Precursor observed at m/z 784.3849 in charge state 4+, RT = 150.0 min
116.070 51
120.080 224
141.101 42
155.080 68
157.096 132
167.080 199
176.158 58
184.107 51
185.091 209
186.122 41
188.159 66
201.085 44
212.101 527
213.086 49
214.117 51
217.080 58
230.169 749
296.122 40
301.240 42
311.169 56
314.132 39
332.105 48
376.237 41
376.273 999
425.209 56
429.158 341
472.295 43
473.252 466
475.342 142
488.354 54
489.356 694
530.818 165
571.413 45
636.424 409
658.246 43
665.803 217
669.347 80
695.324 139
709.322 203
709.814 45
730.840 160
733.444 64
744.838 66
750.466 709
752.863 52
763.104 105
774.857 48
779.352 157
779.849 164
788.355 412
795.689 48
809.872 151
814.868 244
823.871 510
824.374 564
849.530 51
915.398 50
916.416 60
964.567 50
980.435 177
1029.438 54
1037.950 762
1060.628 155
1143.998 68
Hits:
* [+229.1629]-AGDGRPC[+45.9877]PTAESASAPSEDPNVNFLK[+229.1629] [confident]
Theoretical neutral mass: 3133.5214 Da
Precursor mass error: -3.5 ppm
Bonds covered: 13 of 25
Protein: Sequestosome-1 (Sqstm1, O08623)
Protein positions: 210-235
Organism: Rattus norvegicus
Measured neutral mass: 3133.510 Da
Residues whose order the peaks leave open: A1-D3, G4-E11, P16-E18, P20-N21
Peak identities:
116.070 51 unassigned
120.080 224 imm. F
141.101 42 unassigned
155.080 68 unassigned
157.096 132 PS-CO internal
167.080 199 PS-H2O internal
176.158 58 unassigned
184.107 51 PN-CO internal
185.091 209 PS internal
186.122 41 NV-CO internal
188.159 66 unassigned
201.085 44 AE internal
212.101 527 PN internal
213.086 49 DP internal
214.117 51 NV internal
217.080 58 ES internal
230.169 749 intact tag
296.122 40 PSE-H2O internal
301.240 42 unassigned
311.169 56 PNV internal
314.132 39 PSE internal
332.105 48 SED internal
376.237 41 unassigned
376.273 999 y1
425.209 56 PNVN internal
429.158 341 PSED internal
472.295 43 unassigned
473.252 466 b3
475.342 142 unassigned
488.354 54 unassigned
489.356 694 y2
530.818 165 y7 2+
571.413 45 unassigned
636.424 409 y3
658.246 43 unassigned
665.803 217 b11 2+
669.347 80 b5-NH3
695.324 139 unassigned
709.322 203 b12 2+
709.814 45 unassigned
730.840 160 unassigned
733.444 64 y4-NH3
744.838 66 b13 2+
750.466 709 y4
752.863 52 unassigned
763.104 105 unassigned
774.857 48 unassigned
779.352 157 b14-H2O 2+
779.849 164 b14-H2O 2+ iso1
788.355 412 b14 2+
795.689 48 unassigned
809.872 151 unassigned
814.868 244 b15-H2O 2+
823.871 510 b15 2+
824.374 564 b15 2+ iso1
849.530 51 y5
915.398 50 b7-NH3
916.416 60 unassigned
964.567 50 unassigned
980.435 177 b18 2+
1029.438 54 b19-NH3 2+
1037.950 762 b19 2+
1060.628 155 y7
1143.998 68 unassigned

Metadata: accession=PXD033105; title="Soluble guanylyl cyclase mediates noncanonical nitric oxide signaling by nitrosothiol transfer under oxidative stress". Organisms in this study: Mus musculus and Rattus norvegicus. Protein cleavage by trypsin. Instrument of acquisition: Q Exactive HF.